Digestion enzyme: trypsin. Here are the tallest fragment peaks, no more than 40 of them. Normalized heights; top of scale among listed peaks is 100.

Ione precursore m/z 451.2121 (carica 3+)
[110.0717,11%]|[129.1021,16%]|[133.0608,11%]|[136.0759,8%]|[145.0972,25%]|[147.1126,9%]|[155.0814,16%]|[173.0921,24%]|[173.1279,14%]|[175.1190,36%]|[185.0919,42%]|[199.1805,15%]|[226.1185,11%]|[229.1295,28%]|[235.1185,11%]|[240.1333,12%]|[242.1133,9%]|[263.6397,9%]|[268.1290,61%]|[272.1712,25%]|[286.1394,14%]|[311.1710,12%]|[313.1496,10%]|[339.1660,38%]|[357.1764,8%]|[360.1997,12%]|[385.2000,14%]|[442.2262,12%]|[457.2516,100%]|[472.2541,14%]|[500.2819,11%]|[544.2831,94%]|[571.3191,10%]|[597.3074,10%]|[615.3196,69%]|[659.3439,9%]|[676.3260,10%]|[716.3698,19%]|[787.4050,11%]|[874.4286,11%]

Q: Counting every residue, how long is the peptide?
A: The peptide has 12 residues.

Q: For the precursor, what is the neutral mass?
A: In daltons, 1350.614, from (m/z − 1.00728) × 3.

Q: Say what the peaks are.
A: 110.0717 is imm H | 175.1190 is y1 | 272.1712 is y2 | 313.1496 is a3 | 385.2000 is y7-H2O²⁺ | 472.2541 is y4 | 571.3191 is y5 | 787.4050 is y7 | 874.4286 is y8

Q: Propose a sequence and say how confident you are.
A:
1) DQPHSSEVAEPR 0.99

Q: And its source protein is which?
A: Consortin (Cnst, Q8CBC4), residues 459 to 470.

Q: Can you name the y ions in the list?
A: y1, y2, y4, y5, y7 and y8.